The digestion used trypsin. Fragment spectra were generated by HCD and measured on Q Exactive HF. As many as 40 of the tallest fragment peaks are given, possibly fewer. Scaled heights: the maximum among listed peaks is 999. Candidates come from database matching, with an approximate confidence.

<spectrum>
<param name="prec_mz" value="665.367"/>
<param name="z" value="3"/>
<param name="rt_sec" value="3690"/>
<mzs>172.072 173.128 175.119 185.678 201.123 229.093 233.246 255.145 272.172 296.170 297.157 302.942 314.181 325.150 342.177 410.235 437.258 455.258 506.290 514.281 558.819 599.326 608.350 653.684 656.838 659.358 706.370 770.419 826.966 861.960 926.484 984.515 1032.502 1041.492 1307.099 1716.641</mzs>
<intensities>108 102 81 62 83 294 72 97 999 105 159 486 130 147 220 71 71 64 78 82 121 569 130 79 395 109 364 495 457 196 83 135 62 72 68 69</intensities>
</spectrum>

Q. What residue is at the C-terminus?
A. Arginine, i.e. R.

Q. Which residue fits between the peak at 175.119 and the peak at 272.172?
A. Gap: 97.053 | Match: proline (P) | Residue mass: 97.053

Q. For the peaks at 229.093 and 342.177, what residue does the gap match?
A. The residue matching the gap of 113.084 is leucine or isoleucine (L/I), residue mass 113.084.

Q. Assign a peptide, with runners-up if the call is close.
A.
  GNGLIKVN(+0.98)GRPLEMIEPR - secure, 99%

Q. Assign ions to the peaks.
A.
* 172.07 = b(2)
* 175.12 = y(1)
* 229.09 = b(3)
* 255.15 = y(2)-NH3
* 272.17 = y(2)
* 314.18 = a(4)
* 325.15 = b(4)-NH3
* 342.18 = b(4)
* 455.26 = b(5)
* 599.33 = y(10)^2+
* 656.84 = y(11)^2+
* 659.36 = parent-H2O^3+
* 706.37 = y(12)^2+
* 770.42 = y(13)^2+
* 826.97 = y(14)^2+
* 861.96 = b(16)^2+
* 984.52 = y(8)